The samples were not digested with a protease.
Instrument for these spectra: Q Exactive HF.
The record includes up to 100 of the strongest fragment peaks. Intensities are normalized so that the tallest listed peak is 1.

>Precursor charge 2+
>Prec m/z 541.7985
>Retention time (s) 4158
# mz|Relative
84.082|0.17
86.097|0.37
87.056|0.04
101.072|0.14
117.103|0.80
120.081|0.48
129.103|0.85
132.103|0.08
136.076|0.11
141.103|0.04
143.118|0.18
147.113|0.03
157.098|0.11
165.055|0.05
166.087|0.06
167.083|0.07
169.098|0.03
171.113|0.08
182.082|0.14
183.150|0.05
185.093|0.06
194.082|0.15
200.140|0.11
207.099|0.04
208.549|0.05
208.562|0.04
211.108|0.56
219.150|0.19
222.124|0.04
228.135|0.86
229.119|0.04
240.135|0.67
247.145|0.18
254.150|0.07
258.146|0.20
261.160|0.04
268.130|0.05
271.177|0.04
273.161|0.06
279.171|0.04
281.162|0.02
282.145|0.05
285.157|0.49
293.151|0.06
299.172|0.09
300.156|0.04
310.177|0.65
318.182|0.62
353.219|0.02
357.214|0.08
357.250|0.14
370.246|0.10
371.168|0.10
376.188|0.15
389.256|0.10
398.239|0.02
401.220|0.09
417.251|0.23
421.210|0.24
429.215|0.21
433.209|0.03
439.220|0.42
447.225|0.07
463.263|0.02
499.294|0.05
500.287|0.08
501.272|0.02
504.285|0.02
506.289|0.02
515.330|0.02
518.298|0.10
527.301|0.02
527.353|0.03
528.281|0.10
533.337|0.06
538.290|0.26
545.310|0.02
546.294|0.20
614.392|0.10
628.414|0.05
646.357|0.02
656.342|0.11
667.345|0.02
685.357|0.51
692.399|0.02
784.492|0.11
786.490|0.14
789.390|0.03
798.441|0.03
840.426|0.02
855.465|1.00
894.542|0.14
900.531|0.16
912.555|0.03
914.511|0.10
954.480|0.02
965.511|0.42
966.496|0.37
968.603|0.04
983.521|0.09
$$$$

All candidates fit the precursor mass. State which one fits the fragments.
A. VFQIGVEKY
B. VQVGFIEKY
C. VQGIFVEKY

Candidate C. Looking at matched b and y ions, we get 7 for A, 6 for B and 12 for C.

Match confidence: secure
Matched peaks:
855.47: y7
228.14: b2
240.14: internal EK-H2O
310.18: y2
318.18: internal GIF
211.11: b2-NH3
685.36: y5
285.16: b3
120.08: imm. F
439.22: y3
965.51: y8-H2O
86.10: imm. L/I
966.50: y8-NH3
538.29: y4
421.21: y3-H2O
417.25: internal GIFV
258.15: internal EK
219.15: internal FV-CO
247.15: internal FV
143.12: internal GI-CO
84.08: imm. K-NH3
376.19: internal FVE
101.07: imm. Q
182.08: y1
200.14: a2
136.08: imm. Y
528.28: b5-NH3
370.25: a4
299.17: internal QGI
983.52: y8
171.11: internal GI
357.21: internal VEK
293.15: y2-NH3
268.13: b3-NH3
229.12: internal VE
261.16: internal IF
798.44: y6
398.24: b4
527.30: b5-H2O
504.29: internal FVEK
545.31: b5
667.35: y5-H2O